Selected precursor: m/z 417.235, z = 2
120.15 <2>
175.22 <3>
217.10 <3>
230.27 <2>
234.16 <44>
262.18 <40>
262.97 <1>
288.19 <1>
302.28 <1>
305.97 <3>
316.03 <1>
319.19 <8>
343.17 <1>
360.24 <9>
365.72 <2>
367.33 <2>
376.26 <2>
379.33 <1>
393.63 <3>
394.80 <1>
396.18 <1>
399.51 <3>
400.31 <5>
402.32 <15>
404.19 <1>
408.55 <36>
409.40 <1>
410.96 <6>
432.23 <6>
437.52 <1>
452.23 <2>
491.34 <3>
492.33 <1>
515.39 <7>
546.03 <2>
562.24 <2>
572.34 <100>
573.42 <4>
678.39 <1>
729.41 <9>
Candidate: NFGINLR, probability 99%
Mods: none; Elemental formula: C37H60N12O10; Theoretical neutral mass: 832.4555 Da; Matched intensity: 81%; Backbone bonds with an ion: 5 of 6; Taxon: Paratrimastix pyriformis; Neutral mass: 832.455 Da
Peaks accounted for: 175.22 y1 | 402.32 y3 | 515.39 y4 | 572.34 y5 | 360.24 y6++ | 262.18 b2 | 319.19 b3 | 432.23 b4 | 234.16 a2 | 408.55 precursor-H2O++ | 120.15 F immonium | 573.42 y5 iso1

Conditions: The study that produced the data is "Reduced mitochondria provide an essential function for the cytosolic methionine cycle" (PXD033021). Organism(s): Paratrimastix pyriformis. Experimental condition: material: cells; tmt channels: differential centrifugation subcellular fractions (LOPIT). The digest was prepared with trypsin. These are CID spectra acquired on Orbitrap Fusion. Fragment masses are of low resolution, good to about 0.5 m/z.